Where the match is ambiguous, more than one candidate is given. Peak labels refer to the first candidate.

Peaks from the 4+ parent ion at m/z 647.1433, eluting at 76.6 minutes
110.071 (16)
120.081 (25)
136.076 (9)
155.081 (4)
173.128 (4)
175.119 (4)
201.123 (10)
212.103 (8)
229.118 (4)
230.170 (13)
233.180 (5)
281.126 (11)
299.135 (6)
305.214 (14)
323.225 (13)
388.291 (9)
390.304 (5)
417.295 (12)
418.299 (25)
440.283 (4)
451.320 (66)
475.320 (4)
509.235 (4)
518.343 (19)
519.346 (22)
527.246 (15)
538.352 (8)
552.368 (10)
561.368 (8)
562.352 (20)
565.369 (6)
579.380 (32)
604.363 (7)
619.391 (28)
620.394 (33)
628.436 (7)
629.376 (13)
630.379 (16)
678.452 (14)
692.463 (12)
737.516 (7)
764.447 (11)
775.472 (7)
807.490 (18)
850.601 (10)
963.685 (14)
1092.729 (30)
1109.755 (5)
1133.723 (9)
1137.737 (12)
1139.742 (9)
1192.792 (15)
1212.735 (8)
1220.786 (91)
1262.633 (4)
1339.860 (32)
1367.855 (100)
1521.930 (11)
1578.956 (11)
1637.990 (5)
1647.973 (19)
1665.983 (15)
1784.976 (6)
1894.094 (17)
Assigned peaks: 451.320 y1 +K(+304.21), 579.380 y2 +Q, 692.463 y3 +L, 807.490 y4 +D, 737.516 b1 +(+304.21)-K(+304.21), 850.601 b2 +I, 963.685 b3 +L, 1092.729 b4 +E, 1220.786 b5 +Q, 1367.855 b6 +F, 1521.930 b8 +PG, 1578.956 b9 +G, 1665.983 b10 +S, 1894.094 b12 +ID, 561.368 y2-H2O, 562.352 y2-NH3, 417.295 b2-NH3++, 538.352 b4-NH3++, 1647.973 b10-H2O, 1192.792 a5, 1339.860 a6, 1637.990 a10, 155.081 internal PG, 173.128 internal SI-CO, 201.123 internal SI, 212.103 internal PGG, 229.118 internal ID, 299.135 internal PGGS, 527.246 internal PGGSID, 120.081 imm(F), 305.214 cleaved tag
Best hit: (+304.21)-K(+304.21)ILEQFPGGSIDLQK(+304.21)
Certainty: 0.99
Elemental formula: C100[13C]21H200N22[15N]6O32; Theoretical neutral mass: 2584.5410 Da; Precursor error: +1.2 ppm; Cleavages seen: 13 of 14; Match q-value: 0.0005; Protein: Ethylmalonyl-CoA decarboxylase (Echdc1, Q6AYG5); Location: 37-51; Precursor neutral mass: 2584.544 Da; Residues whose order the peaks leave open: P7-G8

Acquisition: The sample under study is from Rattus norvegicus. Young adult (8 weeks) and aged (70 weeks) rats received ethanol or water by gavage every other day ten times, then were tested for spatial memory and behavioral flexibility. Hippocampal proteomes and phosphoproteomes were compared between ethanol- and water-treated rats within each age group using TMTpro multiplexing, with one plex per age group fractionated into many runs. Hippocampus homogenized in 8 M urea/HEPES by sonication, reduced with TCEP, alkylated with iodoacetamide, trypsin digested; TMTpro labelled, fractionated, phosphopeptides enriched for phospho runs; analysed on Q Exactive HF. Sample details: material: hippocampus; time: young adult (8 weeks old at start); tmt mix: ethanol gavage and water gavage rats; fraction: 15. enzyme=trypsin. MS/MS acquired on Q Exactive HF.